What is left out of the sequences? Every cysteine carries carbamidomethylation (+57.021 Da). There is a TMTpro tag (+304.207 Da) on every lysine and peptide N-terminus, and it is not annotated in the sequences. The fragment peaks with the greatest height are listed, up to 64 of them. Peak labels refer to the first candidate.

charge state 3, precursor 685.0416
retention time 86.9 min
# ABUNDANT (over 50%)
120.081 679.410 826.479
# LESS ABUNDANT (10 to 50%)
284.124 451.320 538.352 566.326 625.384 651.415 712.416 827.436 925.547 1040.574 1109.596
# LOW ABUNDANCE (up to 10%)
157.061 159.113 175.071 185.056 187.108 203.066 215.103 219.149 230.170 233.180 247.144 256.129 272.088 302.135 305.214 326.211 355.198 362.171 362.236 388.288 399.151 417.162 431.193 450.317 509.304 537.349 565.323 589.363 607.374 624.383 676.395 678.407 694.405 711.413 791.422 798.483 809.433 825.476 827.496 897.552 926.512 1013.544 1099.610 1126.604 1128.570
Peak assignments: immonium F 120.081 | internal SS-18 157.061 | internal SV-28 159.113 | internal SS 175.071 | internal DS-18 185.056 | internal SV 187.108 | internal DS 203.066 | internal VD 215.103 | internal FV-28 219.149 | internal FV 247.144 | internal VDS-18 284.124 | internal VDS 302.135 | cleaved tag 305.214 | internal FVD 362.171 | b1 362.236 | internal DSVD 417.162 | y1 451.320 | b2 509.304 | y2 538.352 | b3 566.326 | y3-18 607.374 | y3 625.384 | a4 651.415 | b4 679.410 | y4-18 694.405 | y4 712.416 | a5 798.483 | y5-18 809.433 | b5 826.479 | y5 827.436 | a6 897.552 | b6 925.547 | y6 926.512 | y7 1013.544 | b7 1040.574 | b8-18 1109.596 | y8 1128.570
Proposed peptide: GFGIFVDSVDSSSK
Assignment confidence: high
Formula: C80[13C]14H147N17[15N]4O29
Calculated mass: 2052.1025 Da
Precursor error: +0.2 ppm
Explained intensity: 91%
Backbone bonds with an ion: 13 of 13
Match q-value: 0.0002
Source protein: Rap guanine nucleotide exchange factor 2 (Rapgef2, F1M386)
Location: 408-421
Organism: Rattus norvegicus
Precursor neutral mass: 2052.103 Da

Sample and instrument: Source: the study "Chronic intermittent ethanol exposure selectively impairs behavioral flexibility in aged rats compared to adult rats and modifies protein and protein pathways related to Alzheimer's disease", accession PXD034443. Sample species: Rattus norvegicus. Conditions of this sample: material: hippocampus; time: young adult (8 weeks old at start); tmt mix: ethanol gavage and water gavage rats; fraction: 10. The peptides result from digestion with trypsin. Spectra were acquired on Q Exactive HF.